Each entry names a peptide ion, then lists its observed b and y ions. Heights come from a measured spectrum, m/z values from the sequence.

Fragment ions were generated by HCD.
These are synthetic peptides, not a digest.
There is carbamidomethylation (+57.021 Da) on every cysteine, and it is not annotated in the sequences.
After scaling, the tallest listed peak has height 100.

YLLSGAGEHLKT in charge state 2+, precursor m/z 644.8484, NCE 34
120.066 (rel. int. 3) = y1
248.160 (rel. int. 13) = y2
277.155 (rel. int. 100) = b2
361.245 (rel. int. 4) = y3
390.239 (rel. int. 5) = b3
406.717 (rel. int. 2) = y8^2
450.233 (rel. int. 5) = y9^2
477.271 (rel. int. 2) = b4
498.303 (rel. int. 16) = y4
506.775 (rel. int. 6) = y10^2
563.317 (rel. int. 2) = y11^2
627.346 (rel. int. 2) = y5
684.367 (rel. int. 9) = y6
755.405 (rel. int. 6) = y7
791.393 (rel. int. 1) = b8
812.426 (rel. int. 26) = y8
899.458 (rel. int. 63) = y9
928.452 (rel. int. 4) = b9
1012.542 (rel. int. 54) = y10
1041.536 (rel. int. 2) = b10
1125.626 (rel. int. 5) = y11

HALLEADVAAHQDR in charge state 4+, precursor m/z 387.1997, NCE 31
175.119 (rel. int. 60) = y1
209.103 (rel. int. 86) = b2
278.135 (rel. int. 57) = y4^2
290.146 (rel. int. 9) = y2
313.654 (rel. int. 25) = y5^2
322.187 (rel. int. 100) = b3
349.172 (rel. int. 53) = y6^2
398.707 (rel. int. 24) = y7^2
418.204 (rel. int. 35) = y3
435.271 (rel. int. 55) = b4
456.220 (rel. int. 25) = y8^2
491.739 (rel. int. 12) = y9^2
555.263 (rel. int. 53) = y4
564.314 (rel. int. 26) = b5
626.300 (rel. int. 57) = y5
686.336 (rel. int. 7) = b13^2
697.338 (rel. int. 62) = y6
796.406 (rel. int. 6) = y7

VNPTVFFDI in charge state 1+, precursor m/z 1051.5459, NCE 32
214.119 (rel. int. 100) = b2
311.171 (rel. int. 8) = b3
412.219 (rel. int. 35) = b4
511.287 (rel. int. 15) = b5
541.266 (rel. int. 13) = y4
640.334 (rel. int. 8) = y5
658.356 (rel. int. 11) = b6
838.435 (rel. int. 16) = y7